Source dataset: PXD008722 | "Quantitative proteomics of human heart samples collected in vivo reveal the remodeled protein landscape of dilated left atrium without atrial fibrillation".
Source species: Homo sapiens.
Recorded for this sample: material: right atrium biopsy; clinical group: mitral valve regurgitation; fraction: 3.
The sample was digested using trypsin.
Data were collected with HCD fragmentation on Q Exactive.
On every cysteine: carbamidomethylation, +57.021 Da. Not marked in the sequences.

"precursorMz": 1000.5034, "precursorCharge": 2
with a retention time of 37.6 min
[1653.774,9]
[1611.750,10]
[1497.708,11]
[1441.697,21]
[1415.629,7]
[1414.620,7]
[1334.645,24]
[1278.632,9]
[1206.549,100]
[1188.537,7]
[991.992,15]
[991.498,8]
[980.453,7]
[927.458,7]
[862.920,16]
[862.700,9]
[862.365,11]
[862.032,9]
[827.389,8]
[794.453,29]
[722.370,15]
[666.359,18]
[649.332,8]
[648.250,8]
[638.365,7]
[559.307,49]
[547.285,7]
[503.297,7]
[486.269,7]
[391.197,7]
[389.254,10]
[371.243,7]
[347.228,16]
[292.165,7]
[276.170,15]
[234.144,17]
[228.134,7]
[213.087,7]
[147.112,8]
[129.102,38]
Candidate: FKLNYKPEEEYPDLSK
Reliability: 99%
Modifications: none
Molecular formula: C93H138N20O29
Calculated mass: 1998.9939 Da
Intensity explained: 90%
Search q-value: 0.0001
Protein: Creatine kinase M-type (CKM, P06732)
Location: 10-25
Peak identities:
[1653.774,9] "b13"
[1611.750,10] "y13"
[1497.708,11] "y12"
[1441.697,21] "b11"
[1415.629,7] "none"
[1414.620,7] "none"
[1334.645,24] "y11"
[1278.632,9] "b10"
[1206.549,100] "y10"
[1188.537,7] "y10-H2O"
[991.992,15] "prec-NH3^2"
[991.498,8] "prec-H2O^2"
[980.453,7] "y8"
[927.458,7] "none"
[862.920,16] "y14^2"
[862.700,9] "none"
[862.365,11] "none"
[862.032,9] "none"
[827.389,8] "b13^2"
[794.453,29] "b6"
[722.370,15] "y6"
[666.359,18] "b5"
[649.332,8] "b5-NH3"
[648.250,8] "int. PEEEY"
[638.365,7] "a5"
[559.307,49] "y5"
[547.285,7] "none"
[503.297,7] "b4"
[486.269,7] "b4-NH3"
[391.197,7] "int. LNY"
[389.254,10] "b3"
[371.243,7] "b3-H2O"
[347.228,16] "y3"
[292.165,7] "int. YK"
[276.170,15] "b2"
[234.144,17] "y2"
[228.134,7] "int. LN"
[213.087,7] "int. PD"
[147.112,8] "y1"
[129.102,38] "y1-H2O"